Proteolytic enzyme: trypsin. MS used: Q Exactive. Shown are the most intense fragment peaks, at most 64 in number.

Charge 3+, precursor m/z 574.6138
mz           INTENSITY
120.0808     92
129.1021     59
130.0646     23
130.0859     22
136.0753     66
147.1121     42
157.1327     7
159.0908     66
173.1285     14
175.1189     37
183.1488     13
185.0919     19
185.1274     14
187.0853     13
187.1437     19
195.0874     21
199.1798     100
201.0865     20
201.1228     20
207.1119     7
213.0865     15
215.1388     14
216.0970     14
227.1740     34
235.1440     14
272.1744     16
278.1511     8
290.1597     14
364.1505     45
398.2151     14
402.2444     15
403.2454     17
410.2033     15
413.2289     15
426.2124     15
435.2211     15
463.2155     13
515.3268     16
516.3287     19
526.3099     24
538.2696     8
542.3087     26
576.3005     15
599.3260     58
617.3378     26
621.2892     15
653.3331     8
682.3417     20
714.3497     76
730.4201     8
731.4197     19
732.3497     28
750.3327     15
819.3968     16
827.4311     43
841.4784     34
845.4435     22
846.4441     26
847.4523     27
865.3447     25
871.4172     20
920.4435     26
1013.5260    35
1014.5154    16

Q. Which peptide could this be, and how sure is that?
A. KFHLPSFDEDDLMK (confidence 0.99)

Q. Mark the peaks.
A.
- 147.1121: y_1 +K
- 278.1511: y_2 +M
- 621.2892: y_5 +DDL
- 750.3327: y_6 +E
- 865.3447: y_7 +D
- 413.2289: b_3 +KFH
- 526.3099: b_4 +L
- 129.1021: y_1-18
- 130.0859: y_1-17
- 120.0808: imm. F

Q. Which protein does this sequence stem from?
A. E3 ubiquitin-protein ligase TOM1 (TOM1, Q03280), residues 2647 to 2660.

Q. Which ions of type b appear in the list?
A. b3 and b4.

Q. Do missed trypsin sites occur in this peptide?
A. 1 missed, following K1.